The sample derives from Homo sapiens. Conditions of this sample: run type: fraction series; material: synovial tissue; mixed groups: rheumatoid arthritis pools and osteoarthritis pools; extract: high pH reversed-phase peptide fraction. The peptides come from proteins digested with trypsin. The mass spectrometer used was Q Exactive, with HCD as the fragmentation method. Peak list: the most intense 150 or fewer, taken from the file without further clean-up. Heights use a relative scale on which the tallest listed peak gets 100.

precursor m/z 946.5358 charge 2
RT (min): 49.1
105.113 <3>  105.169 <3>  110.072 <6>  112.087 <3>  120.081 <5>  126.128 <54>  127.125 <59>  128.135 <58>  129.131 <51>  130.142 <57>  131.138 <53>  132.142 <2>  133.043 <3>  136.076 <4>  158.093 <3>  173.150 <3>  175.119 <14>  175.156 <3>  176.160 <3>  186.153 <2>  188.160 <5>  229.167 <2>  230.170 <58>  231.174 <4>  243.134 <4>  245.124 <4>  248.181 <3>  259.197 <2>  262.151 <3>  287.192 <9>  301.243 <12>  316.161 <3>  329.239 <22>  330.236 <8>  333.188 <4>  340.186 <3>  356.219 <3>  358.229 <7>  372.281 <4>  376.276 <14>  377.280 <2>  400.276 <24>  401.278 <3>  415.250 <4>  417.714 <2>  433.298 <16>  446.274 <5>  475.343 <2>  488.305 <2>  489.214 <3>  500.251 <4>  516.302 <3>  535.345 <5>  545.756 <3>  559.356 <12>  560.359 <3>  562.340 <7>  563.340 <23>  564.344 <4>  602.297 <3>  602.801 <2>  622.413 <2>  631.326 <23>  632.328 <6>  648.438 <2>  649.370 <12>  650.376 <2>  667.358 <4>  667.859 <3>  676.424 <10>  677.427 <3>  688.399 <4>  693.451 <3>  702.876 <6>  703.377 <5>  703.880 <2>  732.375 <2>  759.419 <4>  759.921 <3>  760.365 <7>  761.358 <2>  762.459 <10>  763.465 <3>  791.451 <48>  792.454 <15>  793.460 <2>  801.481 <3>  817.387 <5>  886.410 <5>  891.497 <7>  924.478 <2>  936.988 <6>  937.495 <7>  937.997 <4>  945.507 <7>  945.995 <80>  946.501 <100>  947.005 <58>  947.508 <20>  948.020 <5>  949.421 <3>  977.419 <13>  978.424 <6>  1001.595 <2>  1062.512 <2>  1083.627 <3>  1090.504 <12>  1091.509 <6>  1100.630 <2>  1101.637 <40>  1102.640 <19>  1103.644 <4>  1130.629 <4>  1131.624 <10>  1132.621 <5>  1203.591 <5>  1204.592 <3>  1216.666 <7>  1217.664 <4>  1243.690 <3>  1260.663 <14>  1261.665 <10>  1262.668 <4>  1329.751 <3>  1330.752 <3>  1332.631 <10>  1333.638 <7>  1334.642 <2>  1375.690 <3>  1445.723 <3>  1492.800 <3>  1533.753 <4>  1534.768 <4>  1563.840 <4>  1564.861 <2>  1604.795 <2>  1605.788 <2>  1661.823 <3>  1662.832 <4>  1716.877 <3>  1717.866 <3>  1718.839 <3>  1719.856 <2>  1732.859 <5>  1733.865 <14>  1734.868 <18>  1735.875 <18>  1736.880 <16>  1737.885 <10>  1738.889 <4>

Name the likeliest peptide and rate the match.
{"(+229.16)-VAYLDPLELSEGK(+229.16)": "very likely"}

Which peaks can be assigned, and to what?
126.128: reporter, 127.125: reporter, 128.135: reporter, 129.131: reporter, 130.142: reporter, 131.138: reporter, 132.142: reporter M+1, 136.076: imm. Y, 230.170: whole tag, 231.174: whole tag M+1, 243.134: int(LE), 301.243: a1, 329.239: b1, 340.186: int(PLE), 356.219: int(LEL), 372.281: a2, 376.276: y1, 377.280: y1 M+1, 400.276: b2, 401.278: b2 M+1, 433.298: y2, 535.345: a3, 562.340: y3, 563.340: b3, 564.344: b3 M+1, 649.370: y4, 650.376: y4 M+1, 676.424: b4, 677.427: b4 M+1, 762.459: y5, 763.465: y5 M+1, 791.451: b5, 792.454: b5 M+1, 793.460: b5 M+2, 891.497: y6, 1001.595: b7, 1083.627: y8-H2O, 1101.637: y8, 1102.640: a8, 1103.644: a8 M+1, 1130.629: b8, 1216.666: y9, 1217.664: y9 M+1, 1329.751: y10, 1330.752: y10 M+1, 1492.800: y11, 1563.840: y12
Likely interfering peptide: (+229.16)-GAGTDEGC(+57.02)LIEILASR [z=2] - 175.119: y1, 262.151: y2, 333.188: y3, 358.229: b2, 415.250: b3, 446.274: y4, 516.302: b4, 559.356: y5, 631.326: b5, 688.399: y6, 760.365: b6, 801.481: y7, 817.387: b7, 977.419: b8, 1090.504: b9, 1131.624: y10, 1203.591: b10, 1260.663: y11, 1332.631: b11, 1375.690: y12, 1445.723: b12, 1533.753: y14, 1604.795: y15, 1716.877: b15